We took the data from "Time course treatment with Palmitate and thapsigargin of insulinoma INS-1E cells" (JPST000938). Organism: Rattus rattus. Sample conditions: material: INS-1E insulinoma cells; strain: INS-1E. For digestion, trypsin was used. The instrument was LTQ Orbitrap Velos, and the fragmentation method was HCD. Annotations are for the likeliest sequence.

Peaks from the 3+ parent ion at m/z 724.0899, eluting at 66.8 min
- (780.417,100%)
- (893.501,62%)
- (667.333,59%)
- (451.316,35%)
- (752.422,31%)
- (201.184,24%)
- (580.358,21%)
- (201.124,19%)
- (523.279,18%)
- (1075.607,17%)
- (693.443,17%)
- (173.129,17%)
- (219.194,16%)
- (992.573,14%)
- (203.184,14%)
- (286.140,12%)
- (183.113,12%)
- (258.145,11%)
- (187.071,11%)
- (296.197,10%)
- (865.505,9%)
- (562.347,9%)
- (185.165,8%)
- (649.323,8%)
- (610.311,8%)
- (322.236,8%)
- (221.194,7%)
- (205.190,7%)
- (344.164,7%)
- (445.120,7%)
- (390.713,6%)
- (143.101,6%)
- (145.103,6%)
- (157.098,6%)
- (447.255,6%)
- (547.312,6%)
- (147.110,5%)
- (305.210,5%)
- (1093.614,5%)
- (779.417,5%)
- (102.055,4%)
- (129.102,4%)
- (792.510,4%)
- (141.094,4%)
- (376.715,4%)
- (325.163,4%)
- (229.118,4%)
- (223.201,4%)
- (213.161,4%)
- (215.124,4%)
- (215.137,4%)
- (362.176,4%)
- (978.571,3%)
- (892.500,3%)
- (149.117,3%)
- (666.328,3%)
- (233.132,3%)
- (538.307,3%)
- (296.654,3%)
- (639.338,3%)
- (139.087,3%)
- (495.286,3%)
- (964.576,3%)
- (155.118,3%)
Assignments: 451.316 y1, 580.358 y2, 693.443 y3, 792.510 y4, 978.571 y6, 523.279 b1, 610.311 b2, 667.333 b3, 780.417 b4, 893.501 b5, 992.573 b6, 1093.614 b7, 562.347 y2-H2O, 649.323 b3-H2O, 1075.607 b7-H2O, 495.286 a1, 639.338 a3, 752.422 a4, 865.505 a5, 964.576 a6, 129.102 internal-VG-CO, 157.098 internal-VG, 173.129 internal-VT-CO, 183.113 internal-VT-H2O, 185.165 internal-LV-CO, 187.071 internal-GE, 201.124 internal-VT, 213.161 internal-LV, 229.118 internal-EV, 258.145 internal-SGL, 286.140 internal-VGE, 102.055 E immonium, 305.210 intact tag
Plausible peptides:
- (itraq8)-W(diox)SGLLVTVGEVLEK(itraq8) - 0.90
Calculated mass: 2169.2506 Da
Matched intensity: 74%
Cleavages seen: 12 of 13
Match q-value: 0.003
Order not shown by the fragments: G9-E10